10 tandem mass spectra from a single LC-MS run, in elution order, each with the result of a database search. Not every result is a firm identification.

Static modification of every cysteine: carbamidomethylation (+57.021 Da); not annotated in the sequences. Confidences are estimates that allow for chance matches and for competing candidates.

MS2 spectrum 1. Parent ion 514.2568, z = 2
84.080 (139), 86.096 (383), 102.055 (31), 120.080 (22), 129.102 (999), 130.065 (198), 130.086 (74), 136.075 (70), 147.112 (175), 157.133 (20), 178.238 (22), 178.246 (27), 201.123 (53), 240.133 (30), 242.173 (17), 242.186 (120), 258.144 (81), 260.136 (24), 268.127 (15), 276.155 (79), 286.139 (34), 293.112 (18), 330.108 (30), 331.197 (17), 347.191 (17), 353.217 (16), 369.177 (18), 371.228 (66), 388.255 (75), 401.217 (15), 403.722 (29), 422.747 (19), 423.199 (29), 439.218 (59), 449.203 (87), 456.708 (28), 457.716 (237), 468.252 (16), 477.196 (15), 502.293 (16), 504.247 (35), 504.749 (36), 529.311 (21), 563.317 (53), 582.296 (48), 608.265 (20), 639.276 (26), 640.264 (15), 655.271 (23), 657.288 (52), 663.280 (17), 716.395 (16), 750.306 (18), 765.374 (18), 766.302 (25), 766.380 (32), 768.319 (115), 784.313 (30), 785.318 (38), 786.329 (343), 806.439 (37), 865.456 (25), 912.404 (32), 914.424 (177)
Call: IKEW[Dioxidation]YEK (90%)
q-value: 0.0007
Explained peaks: 147.11 y1+ | 276.16 y2+ | 439.22 y3+ | 657.29 y4+ | 786.33 y5+ | 914.42 y6+ | 457.72 y6++ | 242.19 b2+ | 371.23 b3+ | 129.10 y1-H2O+ | 130.09 y1-NH3+ | 258.14 y2-H2O+ | 639.28 y4-H2O+ | 640.26 y4-NH3+ | 768.32 y5-H2O+ | 449.20 y6-NH3++ | 353.22 b3-H2O+ | 293.11 internal-YE | 84.08 immonium K-NH3 | 86.10 immonium L/I | 102.06 immonium E | 136.08 immonium Y

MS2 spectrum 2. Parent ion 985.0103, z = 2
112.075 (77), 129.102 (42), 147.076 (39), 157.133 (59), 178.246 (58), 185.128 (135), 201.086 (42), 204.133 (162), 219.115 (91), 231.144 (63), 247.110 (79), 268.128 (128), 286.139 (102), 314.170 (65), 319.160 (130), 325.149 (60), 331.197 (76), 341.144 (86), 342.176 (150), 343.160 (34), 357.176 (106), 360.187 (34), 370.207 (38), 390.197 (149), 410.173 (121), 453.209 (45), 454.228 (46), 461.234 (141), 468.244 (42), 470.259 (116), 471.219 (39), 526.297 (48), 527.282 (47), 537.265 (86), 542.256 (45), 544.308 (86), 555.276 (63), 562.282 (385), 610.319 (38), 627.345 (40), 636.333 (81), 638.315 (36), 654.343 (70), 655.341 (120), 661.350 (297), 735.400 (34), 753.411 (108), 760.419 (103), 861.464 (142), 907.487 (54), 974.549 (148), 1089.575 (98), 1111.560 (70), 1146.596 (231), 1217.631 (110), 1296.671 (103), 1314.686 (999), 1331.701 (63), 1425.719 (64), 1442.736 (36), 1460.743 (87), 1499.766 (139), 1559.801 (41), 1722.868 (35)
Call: LAEK[Formyl]GQPAGDLTVVTAADGK (90%)
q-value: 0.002
Explained peaks: 204.13 y2+ | 319.16 y3+ | 390.20 y4+ | 461.23 y5+ | 562.28 y6+ | 661.35 y7+ | 760.42 y8+ | 861.46 y9+ | 974.55 y10+ | 1089.58 y11+ | 1146.60 y12+ | 1217.63 y13+ | 1314.69 y14+ | 1442.74 y15+ | 1499.77 y16+ | 185.13 b2+ | 314.17 b3+ | 470.26 b4+ | 527.28 b5+ | 655.34 b6+ | 129.10 y1-H2O+ | 1296.67 y14-H2O+ | 1425.72 y15-NH3+ | 638.32 b6-NH3+ | 157.13 a2+ | 627.35 a6+ | 201.09 internal-AE | 268.13 internal-EK[Formyl]-H2O | 286.14 internal-EK[Formyl] | 325.15 internal-EK[Formyl]G-H2O | 341.14 internal-PAGD | 342.18 internal-K[Formyl]GQ | 343.16 internal-EK[Formyl]G | 357.18 internal-AEK[Formyl] | 454.23 internal-PAGDL | 471.22 internal-EK[Formyl]GQ | 555.28 internal-PAGDLT

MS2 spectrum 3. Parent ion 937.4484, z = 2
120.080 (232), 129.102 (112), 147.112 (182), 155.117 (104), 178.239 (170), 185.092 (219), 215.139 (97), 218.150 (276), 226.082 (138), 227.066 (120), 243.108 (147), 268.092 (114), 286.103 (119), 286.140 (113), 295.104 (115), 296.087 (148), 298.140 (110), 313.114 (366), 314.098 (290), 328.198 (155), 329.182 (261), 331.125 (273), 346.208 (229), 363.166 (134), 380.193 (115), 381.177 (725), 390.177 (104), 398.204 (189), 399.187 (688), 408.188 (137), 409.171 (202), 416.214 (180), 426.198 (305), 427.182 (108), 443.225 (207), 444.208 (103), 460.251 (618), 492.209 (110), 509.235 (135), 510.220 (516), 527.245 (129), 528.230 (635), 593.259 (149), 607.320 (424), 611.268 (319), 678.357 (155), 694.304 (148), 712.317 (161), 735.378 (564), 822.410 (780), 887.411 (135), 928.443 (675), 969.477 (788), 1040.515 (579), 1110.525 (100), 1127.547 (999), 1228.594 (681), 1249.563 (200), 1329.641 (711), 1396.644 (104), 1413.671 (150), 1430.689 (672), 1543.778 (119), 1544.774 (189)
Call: QN[Deamidated]SITTTSAFSGAFNQAK (95%)
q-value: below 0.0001
Explained peaks: 147.11 y1+ | 218.15 y2+ | 346.21 y3+ | 460.25 y4+ | 607.32 y5+ | 678.36 y6+ | 735.38 y7+ | 822.41 y8+ | 969.48 y9+ | 1040.52 y10+ | 1127.55 y11+ | 1228.59 y12+ | 1329.64 y13+ | 1430.69 y14+ | 1543.78 y15+ | 331.13 b3+ | 444.21 b4+ | 129.10 y1-H2O+ | 328.20 y3-H2O+ | 329.18 y3-NH3+ | 443.23 y4-NH3+ | 1110.53 y11-NH3+ | 1413.67 y14-NH3+ | 226.08 b2-H2O+ | 227.07 b2-NH3+ | 313.11 b3-H2O+ | 314.10 b3-NH3+ | 426.20 b4-H2O+ | 427.18 b4-NH3+ | 527.25 b5-H2O+ | 528.23 b5-NH3+ | 887.41 b9-H2O+ | 1249.56 b13-H2O+ | 1396.64 b14-H2O+ | 416.21 a4+ | 928.44 p-H2O++ | 215.14 internal-IT | 243.11 internal-NQ | 363.17 internal-AFSG | 390.18 internal-FNQ | 120.08 immonium F | 1544.77 y15+ isotope

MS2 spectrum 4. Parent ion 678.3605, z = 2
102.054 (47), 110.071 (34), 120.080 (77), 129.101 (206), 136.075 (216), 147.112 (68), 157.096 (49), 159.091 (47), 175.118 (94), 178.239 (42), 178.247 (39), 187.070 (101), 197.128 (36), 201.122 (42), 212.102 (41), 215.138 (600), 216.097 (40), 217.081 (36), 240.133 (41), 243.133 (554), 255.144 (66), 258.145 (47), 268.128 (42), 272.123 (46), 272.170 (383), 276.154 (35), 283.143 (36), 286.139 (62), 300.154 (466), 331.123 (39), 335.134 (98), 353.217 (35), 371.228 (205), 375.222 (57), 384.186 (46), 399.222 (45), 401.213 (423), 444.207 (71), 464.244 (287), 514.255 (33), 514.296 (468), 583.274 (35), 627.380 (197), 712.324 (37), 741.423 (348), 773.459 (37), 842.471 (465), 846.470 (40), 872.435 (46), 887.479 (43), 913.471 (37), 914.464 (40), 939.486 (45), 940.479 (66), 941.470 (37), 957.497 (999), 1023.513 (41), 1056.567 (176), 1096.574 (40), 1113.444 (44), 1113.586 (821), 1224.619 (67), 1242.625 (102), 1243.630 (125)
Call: unknown

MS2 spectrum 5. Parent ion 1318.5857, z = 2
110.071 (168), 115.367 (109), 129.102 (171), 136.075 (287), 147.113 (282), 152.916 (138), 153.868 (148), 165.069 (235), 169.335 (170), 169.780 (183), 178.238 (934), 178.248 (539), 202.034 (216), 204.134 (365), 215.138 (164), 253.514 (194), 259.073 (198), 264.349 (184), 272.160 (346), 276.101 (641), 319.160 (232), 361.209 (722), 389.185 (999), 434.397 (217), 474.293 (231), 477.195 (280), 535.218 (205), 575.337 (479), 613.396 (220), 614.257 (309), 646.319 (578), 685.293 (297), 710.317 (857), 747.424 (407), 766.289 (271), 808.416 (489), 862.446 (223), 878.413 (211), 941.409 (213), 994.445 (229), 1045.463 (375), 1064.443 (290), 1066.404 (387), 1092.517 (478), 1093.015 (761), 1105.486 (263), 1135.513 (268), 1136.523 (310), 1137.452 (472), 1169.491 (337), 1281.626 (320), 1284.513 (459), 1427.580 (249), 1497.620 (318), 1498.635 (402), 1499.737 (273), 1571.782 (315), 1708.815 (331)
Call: YSSDPSEYHAFAAAYNDATTIAE[Methyl]K (90%)
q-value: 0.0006
Explained peaks: 147.11 y1+ | 361.21 y3+ | 474.29 y4+ | 575.34 y5+ | 747.42 y7+ | 862.45 y8+ | 1281.63 y12+ | 1499.74 y14+ | 1092.52 y20++ | 766.29 b7+ | 1066.40 b9+ | 1137.45 b10+ | 1284.51 b11+ | 1497.62 b14+ | 129.10 y1-H2O+ | 272.16 y2-H2O+ | 477.20 internal-PSEY | 614.26 internal-PSEYH | 685.29 internal-PSEYHA | 110.07 immonium H | 136.08 immonium Y | 1093.02 y20++ isotope | 1498.64 b14+ isotope

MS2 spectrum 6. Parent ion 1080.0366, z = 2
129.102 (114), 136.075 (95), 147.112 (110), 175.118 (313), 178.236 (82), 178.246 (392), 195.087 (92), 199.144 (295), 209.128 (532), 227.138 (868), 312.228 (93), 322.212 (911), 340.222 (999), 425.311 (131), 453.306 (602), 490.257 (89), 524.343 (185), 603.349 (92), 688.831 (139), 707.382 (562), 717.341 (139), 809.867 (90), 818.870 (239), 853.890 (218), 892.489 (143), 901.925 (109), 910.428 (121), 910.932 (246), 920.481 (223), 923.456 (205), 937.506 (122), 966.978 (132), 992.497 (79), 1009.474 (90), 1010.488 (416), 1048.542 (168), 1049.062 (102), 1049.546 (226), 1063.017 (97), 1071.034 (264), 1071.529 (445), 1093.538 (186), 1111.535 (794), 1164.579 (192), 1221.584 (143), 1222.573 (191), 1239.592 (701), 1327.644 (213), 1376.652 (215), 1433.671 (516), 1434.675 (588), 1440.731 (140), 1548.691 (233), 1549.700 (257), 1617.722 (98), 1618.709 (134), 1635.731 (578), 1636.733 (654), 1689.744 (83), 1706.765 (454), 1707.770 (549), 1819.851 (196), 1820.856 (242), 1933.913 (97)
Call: [Delta:H(2)C(2)]-ISILASDGHQTSSEGSFQIR (90%)
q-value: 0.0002
Explained peaks: 175.12 y1+ | 707.38 y6+ | 923.46 y8+ | 1010.49 y9+ | 1111.54 y10+ | 1239.59 y11+ | 1376.65 y12+ | 688.83 y12++ | 1433.67 y13+ | 717.34 y13++ | 1548.69 y14+ | 1635.73 y15+ | 1706.77 y16+ | 853.89 y16++ | 1819.85 y17+ | 910.43 y17++ | 966.98 y18++ | 227.14 b2+ | 340.22 b3+ | 453.31 b4+ | 524.34 b5+ | 920.48 b9+ | 1048.54 b10+ | 1221.58 y11-H2O+ | 1222.57 y11-NH3+ | 1617.72 y15-H2O+ | 1618.71 y15-NH3+ | 1689.74 y16-NH3+ | 901.93 y17-NH3++ | 209.13 b2-H2O+ | 322.21 b3-H2O+ | 1434.68 b14-H2O+ | 199.14 a2+ | 312.23 a3+ | 425.31 a4+ | 892.49 a9+ | 1071.03 p-H2O++ | 1071.53 p-NH3++ | 195.09 internal-GH | 910.93 y17++ isotope | 1549.70 y14+ isotope | 1636.73 y15+ isotope | 1707.77 y16+ isotope | 1820.86 y17+ isotope

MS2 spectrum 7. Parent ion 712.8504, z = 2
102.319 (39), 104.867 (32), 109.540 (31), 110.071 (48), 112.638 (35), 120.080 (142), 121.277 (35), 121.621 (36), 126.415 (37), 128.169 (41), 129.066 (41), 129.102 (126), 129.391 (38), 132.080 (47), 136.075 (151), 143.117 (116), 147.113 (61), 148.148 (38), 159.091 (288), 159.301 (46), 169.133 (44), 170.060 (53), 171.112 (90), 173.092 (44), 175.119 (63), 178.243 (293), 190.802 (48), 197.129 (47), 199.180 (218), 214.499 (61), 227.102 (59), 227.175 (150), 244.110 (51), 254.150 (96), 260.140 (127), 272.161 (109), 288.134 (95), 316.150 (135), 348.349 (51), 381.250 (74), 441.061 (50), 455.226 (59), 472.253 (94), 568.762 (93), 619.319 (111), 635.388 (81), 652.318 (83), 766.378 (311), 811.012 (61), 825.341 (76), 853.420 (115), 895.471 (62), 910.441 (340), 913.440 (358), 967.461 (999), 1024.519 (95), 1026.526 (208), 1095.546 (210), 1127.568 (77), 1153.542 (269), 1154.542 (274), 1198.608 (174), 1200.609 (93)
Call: GLTWGGSFFRPEA (99%)
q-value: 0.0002
Explained peaks: 316.15 y3+ | 472.25 y4+ | 619.32 y5+ | 853.42 y7+ | 910.44 y8+ | 967.46 y9+ | 1153.54 y10+ | 171.11 b2+ | 272.16 b3+ | 455.23 y4-NH3+ | 568.76 y10-NH3++ | 254.15 b3-H2O+ | 143.12 a2+ | 227.10 internal-PE | 244.11 internal-WG | 260.14 internal-TW-CO | 288.13 internal-TW | 120.08 immonium F | 159.09 immonium W | 1154.54 y10+ isotope

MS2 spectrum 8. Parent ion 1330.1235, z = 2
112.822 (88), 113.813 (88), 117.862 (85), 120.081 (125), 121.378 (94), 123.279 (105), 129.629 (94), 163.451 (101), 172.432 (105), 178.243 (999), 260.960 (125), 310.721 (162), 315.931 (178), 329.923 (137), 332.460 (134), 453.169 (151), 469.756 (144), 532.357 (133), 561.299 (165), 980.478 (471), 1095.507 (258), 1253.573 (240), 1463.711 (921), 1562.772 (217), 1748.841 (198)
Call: TVFFDNMGNAVPLASN[Deamidated]GSQFSAQQK (90%)
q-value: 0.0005
Explained peaks: 561.30 y5+ | 980.48 y9+ | 1095.51 y10+ | 1253.57 y12+ | 1463.71 y14+ | 1562.77 y15+ | 120.08 immonium F

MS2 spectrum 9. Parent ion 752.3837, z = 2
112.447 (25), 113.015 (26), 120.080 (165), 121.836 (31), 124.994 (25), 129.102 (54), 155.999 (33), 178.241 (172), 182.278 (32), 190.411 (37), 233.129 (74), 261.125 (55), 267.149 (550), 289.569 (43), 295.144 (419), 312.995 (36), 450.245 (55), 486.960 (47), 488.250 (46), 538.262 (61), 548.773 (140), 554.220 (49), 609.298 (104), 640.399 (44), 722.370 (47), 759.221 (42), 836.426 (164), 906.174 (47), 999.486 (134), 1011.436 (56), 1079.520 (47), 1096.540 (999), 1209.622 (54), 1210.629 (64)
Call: FFIPYNLAYGE[Methyl]R (85%); alternatively none of these (15%)
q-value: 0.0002
Explained peaks: 538.26 y4+ | 609.30 y5+ | 836.43 y7+ | 999.49 y8+ | 1096.54 y9+ | 548.77 y9++ | 1209.62 y10+ | 295.14 b2+ | 1079.52 y9-NH3+ | 267.15 a2+ | 233.13 internal-PY-CO | 261.13 internal-PY | 488.25 internal-IPYN | 120.08 immonium F | 1210.63 y10+ isotope

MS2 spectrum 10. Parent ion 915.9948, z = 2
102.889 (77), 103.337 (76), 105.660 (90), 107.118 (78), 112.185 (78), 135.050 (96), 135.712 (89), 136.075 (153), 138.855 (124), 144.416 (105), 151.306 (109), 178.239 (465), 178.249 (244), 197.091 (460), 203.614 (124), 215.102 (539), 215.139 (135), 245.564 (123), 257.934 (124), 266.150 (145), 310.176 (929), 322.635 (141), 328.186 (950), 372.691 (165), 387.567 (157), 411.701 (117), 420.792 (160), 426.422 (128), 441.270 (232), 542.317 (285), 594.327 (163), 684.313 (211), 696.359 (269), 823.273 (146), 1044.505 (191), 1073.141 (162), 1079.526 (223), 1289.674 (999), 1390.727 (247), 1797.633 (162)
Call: [Delta:H(2)C(2)]-TSLITPIQDEIYNAVK (40%); alternatively none of these (60%)
Explained peaks: 594.33 y5+ | 1079.53 y9+ | 1289.67 y11+ | 1390.73 y12+ | 215.10 b2+ | 328.19 b3+ | 441.27 b4+ | 542.32 b5+ | 197.09 b2-H2O+ | 310.18 b3-H2O+ | 215.14 internal-IT | 696.36 internal-PIQDEI | 136.08 immonium Y

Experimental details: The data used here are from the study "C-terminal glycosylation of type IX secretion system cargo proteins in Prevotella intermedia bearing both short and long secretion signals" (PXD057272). The biological material was derived from Prevotella intermedia ATCC 25611 = DSM 20706. Sample conditions: strain: ATCC 25611; medium: brain-heart infusion and tryptic soy broth with hemin, vitamin K and cysteine; time: 24 h growth. Cleaved with trypsin. These are HCD spectra acquired on Orbitrap Fusion Lumos.